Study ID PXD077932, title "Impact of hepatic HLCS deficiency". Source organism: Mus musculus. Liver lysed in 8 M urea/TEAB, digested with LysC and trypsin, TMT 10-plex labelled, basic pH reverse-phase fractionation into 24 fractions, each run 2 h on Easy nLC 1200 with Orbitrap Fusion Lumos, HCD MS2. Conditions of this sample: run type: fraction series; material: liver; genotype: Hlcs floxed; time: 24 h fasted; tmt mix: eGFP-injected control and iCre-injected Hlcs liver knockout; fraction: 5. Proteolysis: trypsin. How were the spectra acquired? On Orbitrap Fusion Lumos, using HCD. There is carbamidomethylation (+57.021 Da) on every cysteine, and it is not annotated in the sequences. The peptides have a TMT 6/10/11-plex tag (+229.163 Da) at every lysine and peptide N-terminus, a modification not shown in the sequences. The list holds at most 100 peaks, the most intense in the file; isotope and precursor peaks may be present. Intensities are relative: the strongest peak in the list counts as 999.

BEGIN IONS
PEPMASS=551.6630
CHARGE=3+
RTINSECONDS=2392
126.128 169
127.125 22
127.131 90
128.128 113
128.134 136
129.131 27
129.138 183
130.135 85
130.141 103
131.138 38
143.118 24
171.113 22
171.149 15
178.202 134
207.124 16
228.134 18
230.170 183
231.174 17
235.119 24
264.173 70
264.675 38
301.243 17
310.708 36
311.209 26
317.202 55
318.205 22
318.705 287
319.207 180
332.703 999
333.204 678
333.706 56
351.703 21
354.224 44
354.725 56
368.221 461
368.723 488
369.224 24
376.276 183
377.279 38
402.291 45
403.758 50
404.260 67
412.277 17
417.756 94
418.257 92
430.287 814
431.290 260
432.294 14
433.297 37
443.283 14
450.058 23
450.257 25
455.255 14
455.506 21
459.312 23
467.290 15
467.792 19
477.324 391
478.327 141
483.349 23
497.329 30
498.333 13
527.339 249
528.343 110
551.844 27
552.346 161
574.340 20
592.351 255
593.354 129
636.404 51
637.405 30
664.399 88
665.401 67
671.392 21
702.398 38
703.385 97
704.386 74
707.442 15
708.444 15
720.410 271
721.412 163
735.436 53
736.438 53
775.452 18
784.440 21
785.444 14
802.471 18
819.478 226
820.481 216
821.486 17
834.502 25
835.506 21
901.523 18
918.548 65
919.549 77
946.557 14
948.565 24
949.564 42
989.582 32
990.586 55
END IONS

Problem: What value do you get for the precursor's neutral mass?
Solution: A neutral mass of 1651.967 Da follows from (m/z − 1.00728) × 3.

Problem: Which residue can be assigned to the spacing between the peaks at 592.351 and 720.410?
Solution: Gap 128.059: glutamine (Q), residue mass 128.059.

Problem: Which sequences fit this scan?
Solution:
1. SLPHAVVQDTK (near certain)

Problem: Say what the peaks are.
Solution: 376.276 [y1 +K]; 477.324 [y2 +T]; 592.351 [y3 +D]; 720.410 [y4 +Q]; 819.478 [y5 +V]; 918.548 [y6 +V]; 989.582 [y7 +A]; 317.202 [b1 +S]; 430.287 [b2 +L]; 527.339 [b3 +P]; 664.399 [b4 +H]; 332.703 [b4^2]; 735.436 [b5 +A]; 368.221 [b5^2]; 834.502 [b6 +V]; 417.756 [b6^2]; 467.290 [b7^2 +V]; 459.312 [y2-H2O]; 574.340 [y3-H2O]; 702.398 [y4-H2O]; 703.385 [y4-NH3]; 351.703 [y4-H2O^2]; 901.523 [y6-NH3]; 412.277 [b2-H2O]; 402.291 [a2]; 636.404 [a4]; 707.442 [a5]; 143.118 [internal-AV-CO]; 171.113 [internal-AV]; 207.124 [internal-PH-CO]; 228.134 [internal-VQ]; 235.119 [internal-PH]; 230.170 [intact tag]; 126.128 [reporter ion]; 127.125 [reporter ion]; 127.131 [reporter ion]; 128.128 [reporter ion]; 128.134 [reporter ion]; 129.131 [reporter ion]; 129.138 [reporter ion]; 130.135 [reporter ion]; 130.141 [reporter ion]; 131.138 [reporter ion]; 231.174 [intact tag isotope]; 318.205 [b1 isotope]; 333.204 [b4^2 isotope]; 333.706 [b4^2 2nd isotope]; 377.279 [y1 isotope]; 418.257 [b6^2 isotope]; 431.290 [b2 isotope]; 432.294 [b2 2nd isotope]; 478.327 [y2 isotope]; 528.343 [b3 isotope]; 593.354 [y3 isotope]; 637.405 [a4 isotope]; 665.401 [b4 isotope]; 704.386 [y4-NH3 isotope]; 721.412 [y4 isotope]; 820.481 [y5 isotope]; 821.486 [y5 2nd isotope]; 835.506 [b6 isotope]

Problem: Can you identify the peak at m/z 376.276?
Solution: The identity of the m/z 376.276 peak is y1: the last residue (K), charge 1+.